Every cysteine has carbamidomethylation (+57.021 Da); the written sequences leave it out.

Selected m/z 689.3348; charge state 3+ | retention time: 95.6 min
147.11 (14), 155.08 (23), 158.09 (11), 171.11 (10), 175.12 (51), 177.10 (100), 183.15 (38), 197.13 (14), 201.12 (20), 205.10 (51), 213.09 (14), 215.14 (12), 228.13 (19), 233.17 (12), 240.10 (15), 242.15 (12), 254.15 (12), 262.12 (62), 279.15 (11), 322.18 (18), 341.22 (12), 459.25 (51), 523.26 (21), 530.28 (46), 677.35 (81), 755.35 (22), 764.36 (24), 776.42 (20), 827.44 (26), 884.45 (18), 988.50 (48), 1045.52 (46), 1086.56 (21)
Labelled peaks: 175.12 -> y1 +R, 322.18 -> y2 +F, 459.25 -> y3 +H, 530.28 -> y4 +A, 677.35 -> y5 +F, 776.42 -> y6 +V, 988.50 -> y8 +PD, 1045.52 -> y9 +G, 523.26 -> y9^2+, 205.10 -> b2 +GF, 262.12 -> b3 +G, 158.09 -> y1-NH3, 764.36 -> y13-NH3^2+, 177.10 -> a2, 155.08 -> int. GP, 213.09 -> int. PD, 242.15 -> int. IQ
Top candidate: GFGFIQQENGPDVFAHFR 99%
Chemical formula: C96H132N26O26
Cleavages seen: 10 of 17
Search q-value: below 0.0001
Precursor neutral mass: 2064.983 Da

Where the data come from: Peptides were produced with trypsin as the protease. For these measurements the instrument was Q Exactive.